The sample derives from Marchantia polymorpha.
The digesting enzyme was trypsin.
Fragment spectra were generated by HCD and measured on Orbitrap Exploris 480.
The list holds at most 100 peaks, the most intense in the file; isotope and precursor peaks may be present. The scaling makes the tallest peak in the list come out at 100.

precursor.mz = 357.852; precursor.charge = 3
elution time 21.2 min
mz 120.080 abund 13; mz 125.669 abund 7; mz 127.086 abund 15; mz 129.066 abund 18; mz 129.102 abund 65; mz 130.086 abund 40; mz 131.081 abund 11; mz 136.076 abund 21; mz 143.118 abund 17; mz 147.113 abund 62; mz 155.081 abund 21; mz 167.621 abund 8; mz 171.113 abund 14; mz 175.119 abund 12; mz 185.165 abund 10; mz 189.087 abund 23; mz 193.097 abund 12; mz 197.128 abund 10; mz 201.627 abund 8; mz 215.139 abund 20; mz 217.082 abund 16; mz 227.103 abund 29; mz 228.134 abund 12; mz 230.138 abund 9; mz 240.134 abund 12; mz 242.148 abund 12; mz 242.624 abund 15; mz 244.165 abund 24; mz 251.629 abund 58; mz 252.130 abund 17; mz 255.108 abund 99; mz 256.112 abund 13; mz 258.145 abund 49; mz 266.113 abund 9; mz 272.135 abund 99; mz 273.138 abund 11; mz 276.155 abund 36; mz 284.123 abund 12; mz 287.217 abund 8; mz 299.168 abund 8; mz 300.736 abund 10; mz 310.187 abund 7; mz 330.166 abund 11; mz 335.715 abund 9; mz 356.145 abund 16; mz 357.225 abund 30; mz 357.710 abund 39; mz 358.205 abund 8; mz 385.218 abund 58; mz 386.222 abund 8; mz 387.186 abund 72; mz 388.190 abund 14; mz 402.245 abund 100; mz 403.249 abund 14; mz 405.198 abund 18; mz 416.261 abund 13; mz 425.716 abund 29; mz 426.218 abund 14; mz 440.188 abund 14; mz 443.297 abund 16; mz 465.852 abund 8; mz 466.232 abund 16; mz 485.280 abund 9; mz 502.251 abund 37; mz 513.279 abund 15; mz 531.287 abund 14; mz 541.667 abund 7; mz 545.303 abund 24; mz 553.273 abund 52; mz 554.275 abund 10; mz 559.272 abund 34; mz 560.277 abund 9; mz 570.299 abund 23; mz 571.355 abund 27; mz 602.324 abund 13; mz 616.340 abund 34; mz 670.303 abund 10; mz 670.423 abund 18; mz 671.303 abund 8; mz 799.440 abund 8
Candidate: DRLQGPEEK
Confidence: confident, 99%
Chemical formula: C44H74N14O17 | Theoretical neutral mass: 1070.5356 Da | Intensity explained: 58% | Bonds covered: 7 of 8 | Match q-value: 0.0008 | Neutral mass: 1070.534 Da | Residues the ladder does not order: D1-R2
Matched peaks: 127.09 is GP-28 internal | 129.10 is y1-18 | 130.09 is y1-17 | 147.11 is y1 | 155.08 is GP internal | 227.10 is PE internal | 242.15 is LQ internal | 242.62 is y4-18^2+ | 251.63 is y4^2+ | 252.13 is y4^2+ isotope | 255.11 is b2-17 | 256.11 is b2-17 isotope | 258.15 is y2-18 | 266.11 is GPE-18 internal | 272.14 is b2 | 273.14 is b2 isotope | 276.16 is y2 | 284.12 is GPE internal | 356.15 is PEE internal | 385.22 is b3 | 386.22 is b3 isotope | 387.19 is y3-18 | 388.19 is y3-18 isotope | 405.20 is y3 | 485.28 is a4 | 502.25 is y4 | 513.28 is b4 | 553.27 is b5-17 | 554.28 is b5-17 isotope | 559.27 is y5 | 560.28 is y5 isotope | 570.30 is b5 | 670.30 is y6-17 | 671.30 is y6-17 isotope